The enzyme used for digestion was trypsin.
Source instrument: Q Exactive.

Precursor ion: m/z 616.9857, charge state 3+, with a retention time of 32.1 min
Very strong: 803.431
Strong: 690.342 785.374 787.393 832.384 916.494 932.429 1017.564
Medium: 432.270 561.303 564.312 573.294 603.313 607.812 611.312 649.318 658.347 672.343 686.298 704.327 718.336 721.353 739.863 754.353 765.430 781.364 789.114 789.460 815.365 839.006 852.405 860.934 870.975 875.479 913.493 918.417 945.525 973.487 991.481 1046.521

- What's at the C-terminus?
  Arginine (R)

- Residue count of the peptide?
  Number of residues: 15.

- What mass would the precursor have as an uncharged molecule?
  It is 1847.935 Da, since (m/z − 1.00728) × 3 gives that value.

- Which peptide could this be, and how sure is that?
  KLESDMQTILEEKER
Probability correct: 99%

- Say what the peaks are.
  561.303: y4, 564.312: y9-H2O^2+, 573.294: b5, 611.312: precursor-NH3^3+, 672.343: y5-H2O, 690.342: y5, 704.327: b6, 739.863: y12^2+, 803.431: y6, 815.365: b7-NH3, 832.384: b7, 852.405: y14-NH3^2+, 860.934: y14^2+, 916.494: y7, 1017.564: y8, 1046.521: b9

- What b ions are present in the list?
  b5, b6, b7 and b9.

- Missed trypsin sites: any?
  Missed sites: 2, after K1 and K13.